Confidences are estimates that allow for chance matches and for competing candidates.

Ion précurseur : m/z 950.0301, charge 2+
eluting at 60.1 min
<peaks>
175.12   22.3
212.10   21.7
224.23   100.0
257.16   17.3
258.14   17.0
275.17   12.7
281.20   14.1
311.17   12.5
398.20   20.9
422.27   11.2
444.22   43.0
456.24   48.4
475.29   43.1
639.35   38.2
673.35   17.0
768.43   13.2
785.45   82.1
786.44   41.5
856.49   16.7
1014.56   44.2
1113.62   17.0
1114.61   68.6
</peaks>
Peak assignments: y2+ at 275.17, y4+ at 475.29, y7+ at 785.45, y8+ at 856.49, y10+ at 1014.56, y11+ at 1113.62, b7+ at 673.35, b8+ at 786.44, b12+ at 1114.61, y2-H2O+ at 257.16, y2-NH3+ at 258.14, b3-H2O+ at 281.20, b8-H2O+ at 768.43, int PN at 212.10, int PNV at 311.17, int PNVS at 398.20, int PNVSLQ at 639.35
Likeliest peptide: KVATGTDIVSAAPNVSLQK
Probability: 0.90
Other contenders: -
PTMs: none
Formula: C82H143N23O28
Calculated monoisotopic mass: 1898.0473 Da
Order taken from the database: K1-D7, S10-A11, P13-V15, S16-L17, Q18-K19

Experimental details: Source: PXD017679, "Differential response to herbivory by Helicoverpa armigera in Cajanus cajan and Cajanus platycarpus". Sample source (organism): Cajanus cajan. Sample conditions: material: leaf. The digesting enzyme was trypsin. Acquired on Q Exactive HF.